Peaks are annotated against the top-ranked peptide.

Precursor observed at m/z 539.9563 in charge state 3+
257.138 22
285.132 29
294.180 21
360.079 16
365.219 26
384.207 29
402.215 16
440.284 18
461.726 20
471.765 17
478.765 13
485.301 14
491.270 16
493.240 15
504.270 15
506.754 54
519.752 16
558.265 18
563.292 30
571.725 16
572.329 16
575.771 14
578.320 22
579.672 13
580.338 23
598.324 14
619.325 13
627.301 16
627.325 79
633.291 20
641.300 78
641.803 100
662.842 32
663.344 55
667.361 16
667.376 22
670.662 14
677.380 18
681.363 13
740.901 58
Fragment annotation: y2 at 294.180, y3 at 365.219, y11^2 at 667.361, y12^2 at 740.901, b2 at 285.132, b8^2 at 506.754, b9^2 at 563.292, b10^2 at 627.325, b11^2 at 662.842, a2 at 257.138
Sequence: HFSQRQEVLQAFK
ID confidence: near certain
Mods: none
Theoretical neutral mass: 1616.8423 Da
Mass error: +2.9 ppm
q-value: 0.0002
Source protein: Inositol 1,4,5-trisphosphate-gated calcium channel ITPR1 (Itpr1, P11881)
Residues: 1086-1098
Species: Mus musculus
Measured neutral mass: 1616.847 Da
Stretches of unproven order: S3-V8, F12-K13

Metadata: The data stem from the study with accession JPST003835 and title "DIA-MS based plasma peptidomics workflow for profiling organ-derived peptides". organism=Mus musculus. Recorded for this sample: material: cerebellum; extract: endogenous peptide extract. Digestion enzyme: none used. Source instrument: timsTOF HT.